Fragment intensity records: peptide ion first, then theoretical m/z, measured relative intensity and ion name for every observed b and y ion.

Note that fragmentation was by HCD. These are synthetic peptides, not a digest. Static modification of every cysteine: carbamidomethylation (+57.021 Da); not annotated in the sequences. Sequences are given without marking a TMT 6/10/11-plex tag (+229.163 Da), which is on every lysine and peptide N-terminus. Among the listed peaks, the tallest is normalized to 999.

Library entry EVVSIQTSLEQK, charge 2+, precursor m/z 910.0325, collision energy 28
359.21, 500 b1;
458.28, 999 b2;
504.33, 500 y2;
557.35, 999 b3;
644.38, 500 b4;
757.47, 500 b5;
885.52, 500 b6;
934.54, 500 y6;
1062.60, 999 y7;
1262.72, 999 y9;
1361.78, 500 y10

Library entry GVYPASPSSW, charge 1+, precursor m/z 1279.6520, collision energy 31
205.10, 20 y1;
287.19, 100 b1;
292.13, 60 y2;
386.26, 440 b2;
476.21, 210 y4;
549.32, 999 b3;
563.25, 100 y5;
646.38, 100 b4;
717.41, 480 b5;
731.34, 220 y7;
804.45, 699 b6;
894.40, 140 y8;
988.53, 120 b8;
1075.56, 130 b9

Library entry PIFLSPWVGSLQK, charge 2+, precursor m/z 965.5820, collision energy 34
327.22, 20 b1;
376.28, 420 y1;
440.31, 699 b2;
504.33, 300 y2;
572.34, 20 y8(2+);
587.38, 799 b3;
615.86, 10 y9(2+);
617.42, 120 y3;
700.46, 869 b4;
704.45, 120 y4;
761.47, 539 y5;
787.49, 999 b5;
860.54, 170 y6;
1046.62, 60 y7;
1070.62, 90 b7;
1143.67, 649 y8;
1169.69, 120 b8;
1226.71, 30 b9;
1230.70, 340 y9;
1313.75, 40 b10;
1343.79, 120 y10;
1426.83, 20 b11;
1490.86, 90 y11;
1554.89, 20 b12

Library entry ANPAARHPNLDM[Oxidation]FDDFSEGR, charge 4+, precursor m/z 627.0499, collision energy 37
175.12, 100 y1;
232.14, 350 y2;
298.15, 30 y5(2+);
301.21, 80 b1;
316.52, 20 b7(3+);
361.18, 140 y3;
386.88, 420 b9(3+);
405.74, 500 b6(2+);
413.17, 20 y7(2+);
415.25, 609 b2;
424.58, 90 b10(3+);
448.22, 599 y4;
462.92, 859 b11(3+);
474.27, 899 b7(2+);
511.93, 200 b12(3+);
522.80, 50 b8(2+);
579.82, 509 b9(2+);
583.34, 70 b4;
595.28, 659 y5;
599.30, 30 b14(3+);
636.36, 140 b10(2+);
637.64, 30 b15(3+);
654.38, 40 b5;
693.88, 999 b11(2+);
710.31, 529 y6;
767.39, 170 b12(2+);
810.48, 40 b6;
825.34, 450 y7;
840.93, 10 b13(2+);
947.54, 20 b7;
955.95, 30 b15(2+);
972.41, 230 y8;
1119.44, 20 y9

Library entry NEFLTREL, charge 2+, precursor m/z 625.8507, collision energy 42
132.10, 100 y1;
344.21, 350 b1;
417.25, 110 y3;
473.26, 999 b2;
495.78, 190 b6(2+);
518.29, 140 y4;
560.30, 50 b7(2+);
620.32, 949 b3;
631.38, 80 y5;
733.41, 440 b4;
778.45, 180 y6;
834.46, 140 b5;
907.49, 70 y7